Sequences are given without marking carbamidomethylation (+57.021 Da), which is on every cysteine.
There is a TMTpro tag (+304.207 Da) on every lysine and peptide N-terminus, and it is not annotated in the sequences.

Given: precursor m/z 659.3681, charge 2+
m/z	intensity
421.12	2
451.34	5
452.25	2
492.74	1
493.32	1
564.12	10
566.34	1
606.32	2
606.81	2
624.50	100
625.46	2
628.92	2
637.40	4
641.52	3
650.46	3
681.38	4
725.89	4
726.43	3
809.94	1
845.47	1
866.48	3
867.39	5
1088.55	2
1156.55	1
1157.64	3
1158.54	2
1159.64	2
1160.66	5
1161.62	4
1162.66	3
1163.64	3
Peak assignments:
m/z 451.34: y_1
m/z 452.25: b_1
m/z 637.40: y_3
m/z 650.46: prec-H2O^2+
m/z 681.38: b_4
m/z 866.48: y_6
m/z 867.39: b_6
Likeliest peptide: FGGDADK
ID confidence: probable, 90%
Calculated monoisotopic mass: 1316.7222 Da | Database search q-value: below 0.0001 | Neutral mass: 1316.722 Da | Residues whose order the peaks leave open: G2-D4, A5-D6

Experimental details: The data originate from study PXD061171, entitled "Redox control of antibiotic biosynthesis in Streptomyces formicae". The origin of the sample is Streptomyces formicae. Recorded for this sample: material: whole-cell biomass; medium: SFM agar; time: 5 days growth. Protein digestion was performed with trypsin. Fragmentation by CID; spectra measured on Orbitrap Eclipse. MS2 resolution: low (0.5 m/z tolerance).